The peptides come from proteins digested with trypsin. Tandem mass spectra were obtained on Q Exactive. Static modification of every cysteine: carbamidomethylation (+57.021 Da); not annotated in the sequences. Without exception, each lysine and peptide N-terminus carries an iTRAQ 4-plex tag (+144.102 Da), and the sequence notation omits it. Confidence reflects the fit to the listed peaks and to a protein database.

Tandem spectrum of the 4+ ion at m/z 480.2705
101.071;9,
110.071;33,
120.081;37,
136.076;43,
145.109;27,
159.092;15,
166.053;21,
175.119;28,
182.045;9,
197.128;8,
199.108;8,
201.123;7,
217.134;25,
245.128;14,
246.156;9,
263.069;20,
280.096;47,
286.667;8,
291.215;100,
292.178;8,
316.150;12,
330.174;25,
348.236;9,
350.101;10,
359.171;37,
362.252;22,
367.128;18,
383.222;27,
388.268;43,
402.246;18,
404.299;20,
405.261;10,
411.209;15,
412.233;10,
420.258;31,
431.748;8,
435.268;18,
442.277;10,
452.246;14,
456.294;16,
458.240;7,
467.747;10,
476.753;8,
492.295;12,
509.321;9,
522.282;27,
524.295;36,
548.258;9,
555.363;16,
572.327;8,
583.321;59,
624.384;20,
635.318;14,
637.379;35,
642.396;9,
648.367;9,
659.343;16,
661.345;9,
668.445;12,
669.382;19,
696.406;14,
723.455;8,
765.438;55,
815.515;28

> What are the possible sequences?
1. HELLQPFNVLYEK: 0.99

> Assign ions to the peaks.
291.215 y1 +K
420.258 y2 +E
583.321 y3 +Y
696.406 y4 +L
411.209 b2 +HE
524.295 b3 +L
637.379 b4 +L
765.438 b5 +Q
383.222 b5(2+)
431.748 b6(2+) +P
402.246 y2-18
359.171 int PFN
458.240 int PFNV
101.071 Q immonium
110.071 H immonium
120.081 F immonium
136.076 Y immonium
145.109 whole tag

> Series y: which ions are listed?
y1, y2, y3 and y4.